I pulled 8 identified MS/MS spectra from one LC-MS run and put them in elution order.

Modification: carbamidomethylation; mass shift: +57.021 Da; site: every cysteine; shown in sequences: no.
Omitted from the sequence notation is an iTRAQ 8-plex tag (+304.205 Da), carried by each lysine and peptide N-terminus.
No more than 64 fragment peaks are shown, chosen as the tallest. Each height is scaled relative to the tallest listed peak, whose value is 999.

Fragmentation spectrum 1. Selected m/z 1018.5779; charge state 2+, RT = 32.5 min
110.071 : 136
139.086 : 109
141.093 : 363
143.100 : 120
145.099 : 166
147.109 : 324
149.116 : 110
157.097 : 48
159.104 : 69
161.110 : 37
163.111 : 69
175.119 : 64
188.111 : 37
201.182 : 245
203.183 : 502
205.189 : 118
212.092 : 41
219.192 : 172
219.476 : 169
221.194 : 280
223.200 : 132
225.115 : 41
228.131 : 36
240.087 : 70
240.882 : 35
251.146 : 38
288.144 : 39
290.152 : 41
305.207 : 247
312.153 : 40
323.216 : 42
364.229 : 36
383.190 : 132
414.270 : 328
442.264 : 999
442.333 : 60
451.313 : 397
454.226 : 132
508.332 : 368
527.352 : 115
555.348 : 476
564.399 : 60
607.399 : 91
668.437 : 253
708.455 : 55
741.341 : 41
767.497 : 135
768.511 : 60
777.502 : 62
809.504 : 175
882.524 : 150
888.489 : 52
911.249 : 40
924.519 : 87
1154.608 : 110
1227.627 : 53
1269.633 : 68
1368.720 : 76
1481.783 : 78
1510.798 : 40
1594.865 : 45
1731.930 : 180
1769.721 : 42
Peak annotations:
451.31	y1
508.33	y2
607.40	y3
708.46	y4
809.50	y5
924.52	y6
1154.61	y8
1269.63	y9
1481.78	y11
1594.87	y12
442.26	b1
555.35	b2
668.44	b3
767.50	b4
882.52	b5
1227.63	b8
1510.80	b11-18
414.27	a1
527.35	a2
157.10	int. VG
110.07	imm H
305.21	cleaved tag
Possible sequences:
1. HILVDTEDTTVGK (confidence 0.99)
Formula: C75[13C]14H150N22[15N]2O29; Matched intensity: 50%; Cleavages seen: 11 of 12

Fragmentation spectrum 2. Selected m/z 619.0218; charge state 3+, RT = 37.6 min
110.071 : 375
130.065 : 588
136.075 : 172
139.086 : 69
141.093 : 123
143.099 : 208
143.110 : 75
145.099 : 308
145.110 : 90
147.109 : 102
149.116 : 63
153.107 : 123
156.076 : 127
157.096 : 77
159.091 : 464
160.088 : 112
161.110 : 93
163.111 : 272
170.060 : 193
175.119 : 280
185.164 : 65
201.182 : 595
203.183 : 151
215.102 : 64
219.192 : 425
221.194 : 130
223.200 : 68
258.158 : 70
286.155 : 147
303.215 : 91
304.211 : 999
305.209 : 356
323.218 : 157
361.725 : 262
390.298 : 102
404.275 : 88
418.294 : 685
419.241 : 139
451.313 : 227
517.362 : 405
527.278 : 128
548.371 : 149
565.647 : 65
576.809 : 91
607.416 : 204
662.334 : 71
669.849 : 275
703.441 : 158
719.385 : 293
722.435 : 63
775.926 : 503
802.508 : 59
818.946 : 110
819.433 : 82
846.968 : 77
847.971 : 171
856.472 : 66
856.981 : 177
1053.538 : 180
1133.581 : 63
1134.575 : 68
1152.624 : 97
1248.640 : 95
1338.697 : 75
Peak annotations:
175.12	y1
607.42	y2
304.21	y2^2+
722.44	y3
361.73	y3^2+
419.24	y4^2+
1053.54	y6
527.28	y6^2+
1152.62	y7
576.81	y7^2+
1338.70	y8
669.85	y8^2+
719.39	y9^2+
418.29	b1
517.36	b2
703.44	b3
802.51	b4
1248.64	b8
390.30	a1
258.16	int. VW-28
286.16	int. VW
159.09	imm W
305.21	cleaved tag
Possible sequences:
1. IVWVSEDDKR (confidence 0.99)
Formula: C69[13C]14H135N21[15N]2O24; Matched intensity: 45%; Cleavages seen: 8 of 9

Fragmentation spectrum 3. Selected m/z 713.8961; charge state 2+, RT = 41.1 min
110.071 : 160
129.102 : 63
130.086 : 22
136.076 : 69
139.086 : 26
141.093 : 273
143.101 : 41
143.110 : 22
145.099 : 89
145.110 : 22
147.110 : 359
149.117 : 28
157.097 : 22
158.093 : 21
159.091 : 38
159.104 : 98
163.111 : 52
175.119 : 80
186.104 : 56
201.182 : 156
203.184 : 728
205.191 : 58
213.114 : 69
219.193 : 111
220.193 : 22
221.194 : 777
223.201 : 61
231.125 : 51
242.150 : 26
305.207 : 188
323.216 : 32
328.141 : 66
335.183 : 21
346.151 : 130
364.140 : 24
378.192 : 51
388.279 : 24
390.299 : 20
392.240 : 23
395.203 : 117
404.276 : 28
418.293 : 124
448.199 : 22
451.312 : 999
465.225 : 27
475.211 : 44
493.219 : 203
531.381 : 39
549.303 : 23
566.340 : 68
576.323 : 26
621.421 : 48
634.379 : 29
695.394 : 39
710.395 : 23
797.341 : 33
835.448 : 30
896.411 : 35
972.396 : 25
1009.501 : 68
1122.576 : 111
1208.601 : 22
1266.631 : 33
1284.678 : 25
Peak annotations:
175.12	y1
395.20	y3
797.34	y7
896.41	y8
1009.50	y9
418.29	b1
531.38	b2
158.09	y1-17
390.30	a1
136.08	imm Y
Possible sequences:
1. LLVASEDYGR (confidence 0.90)
Formula: C56[13C]7H103N16[15N]O20; Matched intensity: 9%; Cleavages seen: 5 of 9

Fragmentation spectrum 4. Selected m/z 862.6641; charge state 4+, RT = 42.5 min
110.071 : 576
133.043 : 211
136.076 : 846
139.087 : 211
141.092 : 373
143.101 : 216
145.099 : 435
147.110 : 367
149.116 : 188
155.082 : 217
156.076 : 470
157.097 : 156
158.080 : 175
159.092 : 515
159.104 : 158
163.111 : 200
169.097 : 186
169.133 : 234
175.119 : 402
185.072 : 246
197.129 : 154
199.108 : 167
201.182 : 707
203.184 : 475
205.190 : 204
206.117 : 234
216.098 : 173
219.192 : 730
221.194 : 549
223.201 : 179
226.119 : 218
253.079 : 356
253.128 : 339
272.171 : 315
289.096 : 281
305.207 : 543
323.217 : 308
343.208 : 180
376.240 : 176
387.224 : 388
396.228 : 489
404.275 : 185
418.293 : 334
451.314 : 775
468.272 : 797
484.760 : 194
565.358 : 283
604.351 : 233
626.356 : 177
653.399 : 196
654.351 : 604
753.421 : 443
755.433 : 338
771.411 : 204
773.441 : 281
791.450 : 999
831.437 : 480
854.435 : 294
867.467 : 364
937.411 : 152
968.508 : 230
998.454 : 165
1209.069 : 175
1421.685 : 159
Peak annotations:
175.12	y1
272.17	y2
343.21	y3
771.41	y8
468.27	b1
654.35	b2
753.42	b3
867.47	b4
968.51	b5
626.36	a2
226.12	int. PAG
110.07	imm H
136.08	imm Y
159.09	imm W
Possible sequences:
1. YWVNTPAGPVWDTQEHSEQM(ox)SGGNLAPR (confidence 0.90)
Formula: C144[13C]7H223N42[15N]O48S; Matched intensity: 27%; Cleavages seen: 9 of 27

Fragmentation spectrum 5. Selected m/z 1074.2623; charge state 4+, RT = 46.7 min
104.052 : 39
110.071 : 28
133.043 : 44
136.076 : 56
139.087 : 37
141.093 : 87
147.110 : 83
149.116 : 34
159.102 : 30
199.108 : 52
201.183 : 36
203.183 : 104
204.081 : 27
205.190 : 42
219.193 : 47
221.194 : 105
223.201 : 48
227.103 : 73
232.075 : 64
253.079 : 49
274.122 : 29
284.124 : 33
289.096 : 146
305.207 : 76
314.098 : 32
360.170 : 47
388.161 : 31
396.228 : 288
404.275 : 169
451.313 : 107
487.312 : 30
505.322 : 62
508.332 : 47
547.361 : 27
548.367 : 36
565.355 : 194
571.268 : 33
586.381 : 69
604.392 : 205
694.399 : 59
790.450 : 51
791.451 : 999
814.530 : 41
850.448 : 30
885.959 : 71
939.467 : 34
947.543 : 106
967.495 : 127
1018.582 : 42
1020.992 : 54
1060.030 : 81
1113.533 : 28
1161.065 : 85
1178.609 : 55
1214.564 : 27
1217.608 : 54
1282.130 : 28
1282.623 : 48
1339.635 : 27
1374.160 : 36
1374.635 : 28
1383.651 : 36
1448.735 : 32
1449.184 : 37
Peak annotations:
451.31	y1
508.33	y2
565.36	y3
694.40	y4
791.45	y5
396.23	y5^2+
947.54	y7
1018.58	y8
1178.61	y9
404.28	b1
505.32	b2
604.39	b3
814.53	b5
487.31	b2-18
586.38	b3-18
199.11	int. PE-28
227.10	int. PE
232.08	int. CA
274.12	int. IC
284.12	int. PEG
289.10	int. CAG
388.16	int. CAGV
104.05	imm M
133.04	imm C(cam)
136.08	imm Y
Possible sequences:
1. VTVPIVSDDECRDAYGQSDIEDSM(ox)ICAGVPEGGK (confidence 0.90)
Formula: C165[13C]14H289N47[15N]2O66S3; Matched intensity: 61%; Cleavages seen: 12 of 33

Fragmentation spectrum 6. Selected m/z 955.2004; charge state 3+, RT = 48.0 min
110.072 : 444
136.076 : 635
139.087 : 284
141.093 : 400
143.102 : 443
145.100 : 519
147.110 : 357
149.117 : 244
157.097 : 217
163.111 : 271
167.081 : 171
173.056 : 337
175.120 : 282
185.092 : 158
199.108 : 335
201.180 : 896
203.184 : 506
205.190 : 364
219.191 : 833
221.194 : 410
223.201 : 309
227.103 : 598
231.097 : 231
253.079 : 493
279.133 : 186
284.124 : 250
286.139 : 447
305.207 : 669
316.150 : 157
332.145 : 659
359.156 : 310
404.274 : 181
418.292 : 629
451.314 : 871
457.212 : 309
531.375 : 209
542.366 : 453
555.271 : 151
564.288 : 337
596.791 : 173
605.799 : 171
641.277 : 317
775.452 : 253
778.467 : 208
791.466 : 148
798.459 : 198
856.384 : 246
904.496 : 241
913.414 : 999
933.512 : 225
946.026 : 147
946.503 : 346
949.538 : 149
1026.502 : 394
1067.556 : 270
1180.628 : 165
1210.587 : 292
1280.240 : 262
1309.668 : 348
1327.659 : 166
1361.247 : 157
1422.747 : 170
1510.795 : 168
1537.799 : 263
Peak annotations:
451.31	y1
542.37	y4^2+
418.29	b1
531.38	b2
1067.56	b6
1180.63	b7
1309.67	b8
136.08	imm Y
305.21	cleaved tag
Possible sequences:
1. LLEDEYLEEQVDSIKK (confidence 0.99)
Formula: C107[13C]21H211N28[15N]3O41; Matched intensity: 19%; Cleavages seen: 7 of 15

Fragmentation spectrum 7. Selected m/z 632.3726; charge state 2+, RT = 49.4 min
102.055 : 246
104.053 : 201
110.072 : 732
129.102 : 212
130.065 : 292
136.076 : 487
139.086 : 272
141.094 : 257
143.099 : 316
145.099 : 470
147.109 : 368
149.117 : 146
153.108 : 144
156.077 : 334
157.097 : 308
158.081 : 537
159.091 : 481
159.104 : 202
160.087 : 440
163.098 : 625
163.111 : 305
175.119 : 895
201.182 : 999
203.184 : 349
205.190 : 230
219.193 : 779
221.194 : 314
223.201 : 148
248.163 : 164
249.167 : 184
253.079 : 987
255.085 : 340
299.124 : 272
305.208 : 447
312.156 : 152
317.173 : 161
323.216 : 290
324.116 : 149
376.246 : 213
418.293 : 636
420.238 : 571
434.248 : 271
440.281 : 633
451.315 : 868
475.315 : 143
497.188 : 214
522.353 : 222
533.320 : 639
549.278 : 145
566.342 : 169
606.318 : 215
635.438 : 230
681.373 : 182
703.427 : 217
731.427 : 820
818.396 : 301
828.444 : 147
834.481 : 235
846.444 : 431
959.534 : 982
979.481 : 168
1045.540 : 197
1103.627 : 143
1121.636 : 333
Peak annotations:
175.12	y1
731.43	y7
846.44	y8
418.29	b1
533.32	b2
703.43	b4
834.48	b5
828.44	y8-18
104.05	imm M
Possible sequences:
1. LDGLMLAAR (confidence 0.98)
Formula: C48[13C]7H98N15[15N]O15S; Matched intensity: 18%; Cleavages seen: 5 of 8

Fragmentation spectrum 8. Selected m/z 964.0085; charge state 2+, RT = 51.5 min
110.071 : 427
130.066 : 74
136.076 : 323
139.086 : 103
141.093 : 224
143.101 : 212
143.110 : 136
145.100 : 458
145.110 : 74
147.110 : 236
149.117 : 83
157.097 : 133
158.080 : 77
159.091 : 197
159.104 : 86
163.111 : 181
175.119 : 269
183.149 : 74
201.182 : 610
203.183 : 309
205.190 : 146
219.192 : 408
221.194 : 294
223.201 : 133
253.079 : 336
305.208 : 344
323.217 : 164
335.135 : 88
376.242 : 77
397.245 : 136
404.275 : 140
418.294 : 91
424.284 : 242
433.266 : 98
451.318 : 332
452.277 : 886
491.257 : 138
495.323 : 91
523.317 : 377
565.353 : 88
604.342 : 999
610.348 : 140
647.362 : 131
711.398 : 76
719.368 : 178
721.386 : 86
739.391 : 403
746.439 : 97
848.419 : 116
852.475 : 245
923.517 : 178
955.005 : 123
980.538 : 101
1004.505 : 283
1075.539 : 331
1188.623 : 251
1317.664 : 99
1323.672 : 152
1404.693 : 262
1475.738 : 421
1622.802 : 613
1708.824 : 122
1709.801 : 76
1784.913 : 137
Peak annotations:
175.12	y1
491.26	y5
604.34	y6
719.37	y7
848.42	y8
1004.51	y10
1075.54	y11
1188.62	y12
1317.66	y13
1404.69	y14
1475.74	y15
452.28	b1
523.32	b2
610.35	b3
739.39	b4
852.48	b5
923.52	b6
980.54	b7
1323.67	b10
721.39	b4-18
424.28	a1
495.32	a2
711.40	a4
955.01	p-18^2+
157.10	int. GV
Possible sequences:
1. FASEIAGVEDLGTTGR (confidence 0.99)
Formula: C76[13C]7H135N22[15N]O29; Matched intensity: 45%; Cleavages seen: 12 of 15

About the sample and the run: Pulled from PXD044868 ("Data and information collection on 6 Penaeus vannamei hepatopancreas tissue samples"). Taxonomy: Penaeus vannamei. Shrimp (Penaeus vannamei) were injected with dsRNA against interferon regulatory factor (PvIRF) or control EGFP dsRNA, then infected with white spot syndrome virus 12 h later. Hepatopancreas was collected 12 h after infection, pooled into three subgroups per group, and profiled by iTRAQ quantitative proteomics. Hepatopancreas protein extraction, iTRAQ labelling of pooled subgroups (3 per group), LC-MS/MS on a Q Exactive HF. Sample details: material: hepatopancreas; treatment: white spot syndrome virus infection; time: 12 h post infection. The digestion used trypsin. What were the spectra measured on? Q Exactive HF.